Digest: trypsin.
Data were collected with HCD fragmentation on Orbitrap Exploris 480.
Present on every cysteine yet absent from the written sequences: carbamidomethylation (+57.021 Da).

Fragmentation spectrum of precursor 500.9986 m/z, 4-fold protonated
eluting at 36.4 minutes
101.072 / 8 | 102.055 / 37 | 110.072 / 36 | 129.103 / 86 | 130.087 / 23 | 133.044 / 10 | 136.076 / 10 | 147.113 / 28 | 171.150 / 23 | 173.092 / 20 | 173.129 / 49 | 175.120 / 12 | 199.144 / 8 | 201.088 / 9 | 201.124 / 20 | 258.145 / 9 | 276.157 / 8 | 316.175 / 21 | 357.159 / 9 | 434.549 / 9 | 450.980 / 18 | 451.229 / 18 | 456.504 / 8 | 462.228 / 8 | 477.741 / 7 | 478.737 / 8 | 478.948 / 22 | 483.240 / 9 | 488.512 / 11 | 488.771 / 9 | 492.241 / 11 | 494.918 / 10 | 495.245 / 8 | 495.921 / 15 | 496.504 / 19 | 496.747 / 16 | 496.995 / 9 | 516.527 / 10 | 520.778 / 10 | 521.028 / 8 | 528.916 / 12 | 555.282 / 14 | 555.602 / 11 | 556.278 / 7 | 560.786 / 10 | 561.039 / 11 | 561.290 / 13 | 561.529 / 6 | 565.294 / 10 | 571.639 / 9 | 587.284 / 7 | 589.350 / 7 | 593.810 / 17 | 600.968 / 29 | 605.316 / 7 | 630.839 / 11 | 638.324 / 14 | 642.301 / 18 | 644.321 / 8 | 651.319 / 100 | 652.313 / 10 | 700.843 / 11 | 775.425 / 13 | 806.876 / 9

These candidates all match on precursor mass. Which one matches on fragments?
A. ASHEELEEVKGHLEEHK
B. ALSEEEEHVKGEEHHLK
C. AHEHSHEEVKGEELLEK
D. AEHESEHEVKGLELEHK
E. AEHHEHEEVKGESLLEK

E = AEHHEHEEVKGESLLEK. Compare the matched b and y ions: 1 for A, 1 for B, 4 for C, 4 for D and 10 for E.

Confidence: near certain, 99%
Labelled peaks:
mz,ion
147.113,y1
276.157,y2
589.350,y5
775.425,y7
630.839,y11^2
555.282,y14^3
600.968,y15^3
450.980,y15^4
483.240,y16^4
201.088,b2
642.301,b11^2
806.876,b14^2
129.103,y1-H2O
130.087,y1-NH3
258.145,y2-H2O
173.092,a2
496.504,parent-H2O^4
496.747,parent-NH3^4
102.055,imm E
110.072,imm H
451.229,y15^4 isotope
496.995,parent-NH3^4 isotope